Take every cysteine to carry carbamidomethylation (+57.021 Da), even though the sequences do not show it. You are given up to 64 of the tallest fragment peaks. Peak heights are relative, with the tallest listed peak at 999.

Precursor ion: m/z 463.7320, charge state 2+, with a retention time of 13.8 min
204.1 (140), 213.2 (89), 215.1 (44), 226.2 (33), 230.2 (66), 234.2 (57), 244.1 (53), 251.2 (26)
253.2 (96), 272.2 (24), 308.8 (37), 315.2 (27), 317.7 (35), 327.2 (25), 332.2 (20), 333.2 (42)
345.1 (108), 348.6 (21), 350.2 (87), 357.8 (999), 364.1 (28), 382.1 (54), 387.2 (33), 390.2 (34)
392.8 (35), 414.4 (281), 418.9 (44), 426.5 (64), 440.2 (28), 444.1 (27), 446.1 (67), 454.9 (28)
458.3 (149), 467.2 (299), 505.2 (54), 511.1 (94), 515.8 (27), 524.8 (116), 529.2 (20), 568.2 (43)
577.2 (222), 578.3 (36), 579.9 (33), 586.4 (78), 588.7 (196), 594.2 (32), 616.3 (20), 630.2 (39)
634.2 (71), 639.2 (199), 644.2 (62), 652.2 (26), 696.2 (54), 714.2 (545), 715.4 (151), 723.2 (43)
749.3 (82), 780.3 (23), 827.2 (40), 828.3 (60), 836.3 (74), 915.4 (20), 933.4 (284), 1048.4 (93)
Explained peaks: 204.1 (y2), 213.2 (b2), 315.2 (y3-H2O), 332.2 (b3-H2O), 333.2 (y3), 350.2 (b3), 357.8 (y6^2), 414.4 (y7^2), 444.1 (y4-H2O), 577.2 (y5), 578.3 (y5 M+1), 594.2 (b5), 696.2 (y6-H2O), 714.2 (y6), 715.4 (y6 M+1), 780.3 (b7)
Possible identities:
* VIHDEEGK - firm, 99%
Formula: C39H63N11O15
Precursor mass error: -1.1 ppm
Explained intensity: 46%
Bond coverage: 6 of 7
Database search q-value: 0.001
Source protein: Fe(3+)-citrate-binding protein YfmC (yfmC, O34348)
Protein positions: 44-51
Taxon: Bacillus subtilis
Neutral mass: 925.449 Da
Order not shown by the fragments: D4-E5

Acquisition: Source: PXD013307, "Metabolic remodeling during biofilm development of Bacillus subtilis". Sample organism: Bacillus subtilis subsp. subtilis NCIB 3610 = ATCC 6051 = DSM 10. Sample conditions: strain: NCIB 3610; material: pellicle biofilm cells; time: 32 h. Digestion enzyme: trypsin. For these spectra the fragmentation method was HCD. Fragments were measured at unit resolution, so match them within 0.5 m/z.